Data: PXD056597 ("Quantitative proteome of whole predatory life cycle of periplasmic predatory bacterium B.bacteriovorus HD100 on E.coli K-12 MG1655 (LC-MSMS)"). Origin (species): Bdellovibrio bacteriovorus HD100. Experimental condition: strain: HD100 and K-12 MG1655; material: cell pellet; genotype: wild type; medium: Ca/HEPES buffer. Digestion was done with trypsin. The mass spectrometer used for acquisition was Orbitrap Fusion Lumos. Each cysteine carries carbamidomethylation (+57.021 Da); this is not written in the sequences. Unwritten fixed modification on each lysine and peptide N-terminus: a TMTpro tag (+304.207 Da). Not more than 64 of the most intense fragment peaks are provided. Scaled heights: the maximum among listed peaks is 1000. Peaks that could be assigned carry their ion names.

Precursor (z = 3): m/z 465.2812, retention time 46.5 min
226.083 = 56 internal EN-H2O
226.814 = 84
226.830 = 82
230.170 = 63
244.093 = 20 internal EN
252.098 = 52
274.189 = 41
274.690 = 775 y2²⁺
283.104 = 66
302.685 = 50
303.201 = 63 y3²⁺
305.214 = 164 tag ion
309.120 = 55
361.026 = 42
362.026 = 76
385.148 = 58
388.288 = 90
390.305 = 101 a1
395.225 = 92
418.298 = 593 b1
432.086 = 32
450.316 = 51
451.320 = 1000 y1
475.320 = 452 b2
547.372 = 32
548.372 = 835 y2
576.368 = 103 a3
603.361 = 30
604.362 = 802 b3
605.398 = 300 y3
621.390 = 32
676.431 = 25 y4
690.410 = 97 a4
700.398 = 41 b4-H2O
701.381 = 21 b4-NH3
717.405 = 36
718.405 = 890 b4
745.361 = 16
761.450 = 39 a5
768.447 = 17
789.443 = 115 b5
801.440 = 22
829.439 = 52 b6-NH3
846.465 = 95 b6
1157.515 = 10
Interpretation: LGENAGPK
Chance of being right: 99%
Formula: C49[13C]14H106N12[15N]4O18; Calculated monoisotopic mass: 1392.8222 Da; Protein match: Energy-dependent translational throttle protein EttA (ettA, Q6MNC7); Precursor neutral mass: 1392.822 Da; Residues the ladder does not order: none